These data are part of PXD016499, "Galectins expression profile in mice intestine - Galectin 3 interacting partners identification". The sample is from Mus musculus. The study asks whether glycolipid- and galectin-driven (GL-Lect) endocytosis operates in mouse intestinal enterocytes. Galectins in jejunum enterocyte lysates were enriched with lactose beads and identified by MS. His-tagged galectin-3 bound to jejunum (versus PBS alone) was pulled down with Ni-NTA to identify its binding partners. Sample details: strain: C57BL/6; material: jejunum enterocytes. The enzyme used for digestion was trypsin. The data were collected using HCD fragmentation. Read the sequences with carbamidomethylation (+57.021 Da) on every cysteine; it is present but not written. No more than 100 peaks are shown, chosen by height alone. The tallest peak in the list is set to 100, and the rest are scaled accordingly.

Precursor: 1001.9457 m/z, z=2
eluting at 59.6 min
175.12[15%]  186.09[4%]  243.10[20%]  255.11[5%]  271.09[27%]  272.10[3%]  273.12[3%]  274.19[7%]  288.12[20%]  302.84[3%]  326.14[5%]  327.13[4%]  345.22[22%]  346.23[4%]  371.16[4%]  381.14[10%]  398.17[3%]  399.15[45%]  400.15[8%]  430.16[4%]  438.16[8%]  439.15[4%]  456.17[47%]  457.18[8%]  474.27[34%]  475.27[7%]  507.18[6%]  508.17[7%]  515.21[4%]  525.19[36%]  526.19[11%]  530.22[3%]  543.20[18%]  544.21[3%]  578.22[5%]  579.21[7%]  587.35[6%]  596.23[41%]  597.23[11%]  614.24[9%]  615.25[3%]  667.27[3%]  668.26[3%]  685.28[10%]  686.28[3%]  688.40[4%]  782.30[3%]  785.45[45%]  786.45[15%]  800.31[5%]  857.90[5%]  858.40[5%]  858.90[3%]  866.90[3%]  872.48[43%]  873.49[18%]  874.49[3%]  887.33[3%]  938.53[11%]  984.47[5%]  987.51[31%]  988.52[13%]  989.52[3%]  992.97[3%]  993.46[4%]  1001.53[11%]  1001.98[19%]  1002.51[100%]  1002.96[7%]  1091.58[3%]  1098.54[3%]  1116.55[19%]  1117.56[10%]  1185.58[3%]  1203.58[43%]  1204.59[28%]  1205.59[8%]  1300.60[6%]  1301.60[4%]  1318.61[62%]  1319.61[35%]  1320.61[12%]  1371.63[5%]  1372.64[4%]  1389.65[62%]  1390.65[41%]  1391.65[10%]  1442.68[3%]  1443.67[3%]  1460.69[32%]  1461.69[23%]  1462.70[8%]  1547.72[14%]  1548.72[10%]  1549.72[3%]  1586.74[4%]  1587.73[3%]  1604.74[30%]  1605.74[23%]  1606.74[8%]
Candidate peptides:
1. (+26)-DEQGSAADSEDSPTIEAVR: 80%
2. another sequence or form: 20%
Annotated peaks:
- y1, 175.12
- internal QG, 186.09
- a2, 243.10
- internal QGS-H2O, 255.11
- b2, 271.09
- b2 isotope, 272.10
- internal QGS, 273.12
- y2, 274.19
- y3, 345.22
- y3 isotope, 346.23
- a3, 371.16
- b3-H2O, 381.14
- b3, 399.15
- b3 isotope, 400.15
- b4-H2O, 438.16
- b4-NH3, 439.15
- b4, 456.17
- b4 isotope, 457.18
- y4, 474.27
- y4 isotope, 475.27
- a5, 515.21
- b5-H2O, 525.19
- b5-H2O isotope, 526.19
- b5, 543.20
- b5 isotope, 544.21
- y5, 587.35
- b6-H2O, 596.23
- b6-H2O isotope, 597.23
- b6, 614.24
- b6 isotope, 615.25
- b7-H2O, 667.27
- b7, 685.28
- b7 isotope, 686.28
- y6, 688.40
- b8-H2O, 782.30
- y7, 785.45
- y7 isotope, 786.45
- b8, 800.31
- y17-H2O^2, 857.90
- y17-H2O^2 isotope, 858.40
- y17-H2O^2 2nd isotope, 858.90
- y17^2, 866.90
- y8, 872.48
- y8 isotope, 873.49
- y8 2nd isotope, 874.49
- b9, 887.33
- y9, 987.51
- y9 isotope, 988.52
- y9 2nd isotope, 989.52
- y10-H2O, 1098.54
- y10, 1116.55
- y10 isotope, 1117.56
- y11-H2O, 1185.58
- y11, 1203.58
- y11 isotope, 1204.59
- y11 2nd isotope, 1205.59
- y12-H2O, 1300.60
- y12-H2O isotope, 1301.60
- y12, 1318.61
- y12 isotope, 1319.61
- y12 2nd isotope, 1320.61
- y13-H2O, 1371.63
- y13-H2O isotope, 1372.64
- y13, 1389.65
- y13 isotope, 1390.65
- y13 2nd isotope, 1391.65
- y14-H2O, 1442.68
- y14-H2O isotope, 1443.67
- y14, 1460.69
- y14 isotope, 1461.69
- y14 2nd isotope, 1462.70
- y15, 1547.72
- y15 isotope, 1548.72
- y15 2nd isotope, 1549.72
- y16-H2O, 1586.74
- y16, 1604.74
- y16 isotope, 1605.74
- y16 2nd isotope, 1606.74